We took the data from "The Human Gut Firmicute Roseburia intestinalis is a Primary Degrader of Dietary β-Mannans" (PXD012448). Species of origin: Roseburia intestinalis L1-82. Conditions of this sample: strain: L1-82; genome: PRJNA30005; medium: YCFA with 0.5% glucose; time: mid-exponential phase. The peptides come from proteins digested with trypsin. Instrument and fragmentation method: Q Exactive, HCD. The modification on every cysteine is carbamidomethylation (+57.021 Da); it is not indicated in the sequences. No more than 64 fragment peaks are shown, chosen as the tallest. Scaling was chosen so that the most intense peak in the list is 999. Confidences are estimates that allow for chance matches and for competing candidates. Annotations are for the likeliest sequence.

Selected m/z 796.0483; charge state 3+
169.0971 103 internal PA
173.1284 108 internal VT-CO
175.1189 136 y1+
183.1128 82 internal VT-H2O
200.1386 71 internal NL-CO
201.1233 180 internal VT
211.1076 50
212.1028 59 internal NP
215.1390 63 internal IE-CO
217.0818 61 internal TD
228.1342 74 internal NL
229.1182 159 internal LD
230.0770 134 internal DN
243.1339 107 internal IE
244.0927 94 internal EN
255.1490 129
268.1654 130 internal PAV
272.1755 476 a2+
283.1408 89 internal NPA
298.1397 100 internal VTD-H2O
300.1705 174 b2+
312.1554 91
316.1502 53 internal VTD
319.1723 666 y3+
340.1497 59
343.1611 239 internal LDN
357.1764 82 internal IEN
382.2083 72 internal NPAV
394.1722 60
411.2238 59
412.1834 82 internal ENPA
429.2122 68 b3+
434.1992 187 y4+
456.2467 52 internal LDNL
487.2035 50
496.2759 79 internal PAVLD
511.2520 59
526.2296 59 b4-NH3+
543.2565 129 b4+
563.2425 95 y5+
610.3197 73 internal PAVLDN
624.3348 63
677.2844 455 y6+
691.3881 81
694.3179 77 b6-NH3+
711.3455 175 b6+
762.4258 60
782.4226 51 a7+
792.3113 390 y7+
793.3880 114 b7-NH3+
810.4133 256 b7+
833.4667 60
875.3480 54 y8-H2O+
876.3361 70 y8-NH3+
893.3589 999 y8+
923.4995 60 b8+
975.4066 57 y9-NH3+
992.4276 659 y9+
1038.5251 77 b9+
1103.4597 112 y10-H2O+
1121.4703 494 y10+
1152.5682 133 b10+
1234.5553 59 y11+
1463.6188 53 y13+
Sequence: WIENPAVLDNLEVTDNEDGSR [high]
Molecular formula: C101H156N28O39
Precursor mass error: +6.1 ppm
Share of listed intensity explained: 91%
Backbone bonds with an ion: 17 of 20
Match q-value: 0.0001
Taxon: Roseburia intestinalis